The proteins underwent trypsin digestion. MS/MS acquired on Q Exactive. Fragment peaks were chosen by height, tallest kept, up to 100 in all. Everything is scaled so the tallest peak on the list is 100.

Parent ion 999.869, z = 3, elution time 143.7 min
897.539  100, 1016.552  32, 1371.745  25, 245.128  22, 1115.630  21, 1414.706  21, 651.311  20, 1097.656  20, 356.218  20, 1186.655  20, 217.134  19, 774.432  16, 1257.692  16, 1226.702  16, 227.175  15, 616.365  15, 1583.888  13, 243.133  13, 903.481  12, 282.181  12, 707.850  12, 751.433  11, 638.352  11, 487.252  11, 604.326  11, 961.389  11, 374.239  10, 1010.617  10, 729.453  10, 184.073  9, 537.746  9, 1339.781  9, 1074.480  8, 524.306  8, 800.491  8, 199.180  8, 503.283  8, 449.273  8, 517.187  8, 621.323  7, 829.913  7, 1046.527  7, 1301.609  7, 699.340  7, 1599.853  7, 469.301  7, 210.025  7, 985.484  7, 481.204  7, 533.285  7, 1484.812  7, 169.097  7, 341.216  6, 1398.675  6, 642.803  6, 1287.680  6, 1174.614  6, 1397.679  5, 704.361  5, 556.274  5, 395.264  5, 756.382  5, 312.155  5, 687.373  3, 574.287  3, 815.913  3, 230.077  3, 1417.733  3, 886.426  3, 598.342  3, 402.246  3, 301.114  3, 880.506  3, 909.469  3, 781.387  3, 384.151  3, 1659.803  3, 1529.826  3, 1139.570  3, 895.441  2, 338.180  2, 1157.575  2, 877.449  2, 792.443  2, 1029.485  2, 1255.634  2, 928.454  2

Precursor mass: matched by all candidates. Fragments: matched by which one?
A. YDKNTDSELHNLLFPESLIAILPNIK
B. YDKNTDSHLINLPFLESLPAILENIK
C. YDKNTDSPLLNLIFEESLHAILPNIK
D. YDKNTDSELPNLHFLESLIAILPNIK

Answer: B (YDKNTDSHLINLPFLESLPAILENIK).

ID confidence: 99%
Annotation:
| m/z | ion |
|---|---|
| 169.10 | int PA |
| 199.18 | int LI-CO |
| 217.13 | int PF-CO |
| 227.18 | int LI |
| 243.13 | int LE |
| 245.13 | int PF |
| 282.18 | int LPA |
| 338.18 | int SHL |
| 341.22 | int LIN |
| 356.22 | y6-H2O++ |
| 374.24 | y3+ |
| 395.26 | int LPAI |
| 449.27 | y8++ |
| 481.20 | b8++ |
| 487.25 | int PFLE |
| 503.28 | y4+ |
| 524.31 | int PAILE |
| 537.75 | b9++ |
| 574.29 | int PFLES |
| 616.37 | y5+ |
| 638.35 | int PAILEN |
| 642.80 | b11-NH3++ |
| 651.31 | b11++ |
| 687.37 | int PFLESL |
| 699.34 | b12-NH3++ |
| 707.85 | b12++ |
| 729.45 | y6+ |
| 756.38 | b13++ |
| 792.44 | y14++ |
| 800.49 | y7+ |
| 829.91 | b14++ |
| 877.45 | b15-H2O++ |
| 880.51 | y8-NH3+ |
| 897.54 | y8+ |
| 961.39 | b8+ |
| 985.48 | b17-H2O++ |
| 1010.62 | y9+ |
| 1074.48 | b9+ |
| 1097.66 | y10+ |
| 1226.70 | y11+ |
| 1287.68 | y23-NH3++ |
| 1301.61 | b11+ |
| 1339.78 | y12+ |
| 1397.68 | b12-NH3+ |
| 1398.68 | b12-NH3+ isotope |
| 1414.71 | b12+ |
| 1417.73 | b25-NH3++ |
| 1583.89 | y14+ |